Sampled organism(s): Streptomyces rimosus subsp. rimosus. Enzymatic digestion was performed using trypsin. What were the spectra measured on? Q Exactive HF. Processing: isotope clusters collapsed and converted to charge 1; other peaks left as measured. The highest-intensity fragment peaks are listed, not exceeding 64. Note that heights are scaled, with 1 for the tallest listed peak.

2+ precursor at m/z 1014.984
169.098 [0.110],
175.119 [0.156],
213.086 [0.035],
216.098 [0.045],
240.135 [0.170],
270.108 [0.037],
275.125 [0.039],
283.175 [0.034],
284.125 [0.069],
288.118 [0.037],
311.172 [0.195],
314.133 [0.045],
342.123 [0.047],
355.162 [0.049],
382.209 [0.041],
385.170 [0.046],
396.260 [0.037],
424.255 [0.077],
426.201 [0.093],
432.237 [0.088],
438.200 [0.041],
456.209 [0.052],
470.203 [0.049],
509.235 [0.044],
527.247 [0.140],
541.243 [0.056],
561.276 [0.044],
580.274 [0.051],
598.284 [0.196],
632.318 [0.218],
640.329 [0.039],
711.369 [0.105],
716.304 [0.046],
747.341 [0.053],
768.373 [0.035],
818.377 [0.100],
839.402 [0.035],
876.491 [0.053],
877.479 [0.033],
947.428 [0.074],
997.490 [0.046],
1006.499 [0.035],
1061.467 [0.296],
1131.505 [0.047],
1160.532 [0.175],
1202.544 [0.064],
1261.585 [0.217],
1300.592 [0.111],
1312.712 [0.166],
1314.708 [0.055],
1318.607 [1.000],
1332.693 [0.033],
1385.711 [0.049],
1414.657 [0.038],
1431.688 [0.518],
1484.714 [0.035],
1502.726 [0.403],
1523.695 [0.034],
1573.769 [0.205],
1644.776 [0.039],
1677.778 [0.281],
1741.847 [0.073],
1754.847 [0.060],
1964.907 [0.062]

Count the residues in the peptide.
20 residues long.

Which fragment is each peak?
y1 = 175.12 | y3 = 432.24 | y4 = 561.28 | y5 = 632.32 | y6 = 747.34 | y7 = 818.38 | y8 = 947.43 | y9 = 1061.47 | y10 = 1160.53 | y11 = 1261.59 | y12 = 1318.61 | y13 = 1431.69 | y14 = 1502.73 | y15 = 1573.77 | y17 = 1741.85 | b3 = 288.12 | b4 = 385.17 | b5 = 456.21 | b6 = 527.25 | b7 = 598.28 | b8 = 711.37 | y12-H2O = 1300.59 | y13-NH3 = 1414.66 | y14-H2O = 1484.71 | b3-H2O = 270.11 | b5-H2O = 438.20 | b6-H2O = 509.24 | b7-H2O = 580.27 | int. PA = 169.10 | int. DP = 213.09 | int. PAA = 240.14 | int. DPA = 284.13 | int. PAAA = 311.17 | int. TDP = 314.13 | int. DPAA = 355.16 | int. PAAAL = 424.26

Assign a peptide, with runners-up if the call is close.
{"ATDPAAALGTVNEADAEAWR": "near certain, 99%"}

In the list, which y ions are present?
y1, y3, y4, y5, y6, y7, y8, y9, y10, y11, y12, y13, y14, y15 and y17.

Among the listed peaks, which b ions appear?
b3, b4, b5, b6, b7 and b8.

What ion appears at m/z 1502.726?
It is y14 at m/z 1502.726: the last 14 residues (ALGTVNEADAEAWR), charge 1+.